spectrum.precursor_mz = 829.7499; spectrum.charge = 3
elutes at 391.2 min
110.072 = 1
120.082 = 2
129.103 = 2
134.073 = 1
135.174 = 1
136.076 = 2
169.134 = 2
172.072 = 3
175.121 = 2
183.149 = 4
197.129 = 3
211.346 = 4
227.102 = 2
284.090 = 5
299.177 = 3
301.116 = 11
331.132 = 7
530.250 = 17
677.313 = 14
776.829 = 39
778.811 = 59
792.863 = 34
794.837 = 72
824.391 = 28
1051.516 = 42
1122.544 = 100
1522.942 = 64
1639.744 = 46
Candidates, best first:
- NGEPIPVAAASNMLANIFFHW[Dioxidation]R [tentative]
Peak assignments: 175.121 is y1 +R, 530.250 is y3 +HW[Dioxidation], 677.313 is y4 +F, 824.391 is y5 +F, 1051.516 is y7 +NI, 1122.544 is y8 +A, 172.072 is b2 +NG, 301.116 is b3 +E, 284.090 is b3-NH3, 110.072 is imm(H), 120.082 is imm(F)

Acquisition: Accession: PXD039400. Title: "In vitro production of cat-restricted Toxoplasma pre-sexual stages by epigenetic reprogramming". The study covers Homo sapiens and Toxoplasma gondii RH. Experimental condition: strain: RH AP2XII-1 mAID / AP2XI-2 mAID; material: infected human foreskin fibroblast cells; genotype: AP2XII-1 and AP2XI-2 conditional double knockdown (auxin-inducible degron); treatment: indole-3-acetic acid (AP2 depletion); time: 48 h; medium: DMEM with 10% fetal bovine serum. Protease used: trypsin. Data acquired on Q Exactive HF.